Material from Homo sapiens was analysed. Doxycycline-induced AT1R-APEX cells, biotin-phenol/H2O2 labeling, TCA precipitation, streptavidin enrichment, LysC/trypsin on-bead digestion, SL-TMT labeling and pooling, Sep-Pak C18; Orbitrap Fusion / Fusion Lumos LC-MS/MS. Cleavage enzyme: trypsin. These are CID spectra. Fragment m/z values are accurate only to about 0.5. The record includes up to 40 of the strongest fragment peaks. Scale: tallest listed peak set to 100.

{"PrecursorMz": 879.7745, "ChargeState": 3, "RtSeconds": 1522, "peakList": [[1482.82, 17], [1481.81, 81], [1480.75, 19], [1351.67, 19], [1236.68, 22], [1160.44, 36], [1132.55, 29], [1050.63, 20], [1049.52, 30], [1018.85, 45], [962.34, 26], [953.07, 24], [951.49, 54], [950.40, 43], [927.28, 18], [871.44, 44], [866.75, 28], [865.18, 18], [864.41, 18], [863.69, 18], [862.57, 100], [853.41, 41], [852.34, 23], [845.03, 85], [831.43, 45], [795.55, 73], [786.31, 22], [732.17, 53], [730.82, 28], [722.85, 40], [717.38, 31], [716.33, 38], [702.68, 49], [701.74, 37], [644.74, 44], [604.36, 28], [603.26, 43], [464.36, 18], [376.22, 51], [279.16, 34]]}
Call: (tmt)-C(cam)EHDGVMTGAN(deam)GEVSFINIK(tmt), probability 45% / (tmt)-C(cam)EHDGVMTGANGEVSFIN(deam)IK(tmt), probability 35%
Annotated peaks (first sequence): 376.22 y1; 464.36 b6 2+; 603.26 y3; 644.74 b10 2+; 701.74 b11 2+; 716.33 y4; 786.31 b13-NH3 2+ or b13-H2O 2+; 927.28 b6; 950.40 y6; 1049.52 y7; 1050.63 y7 isotope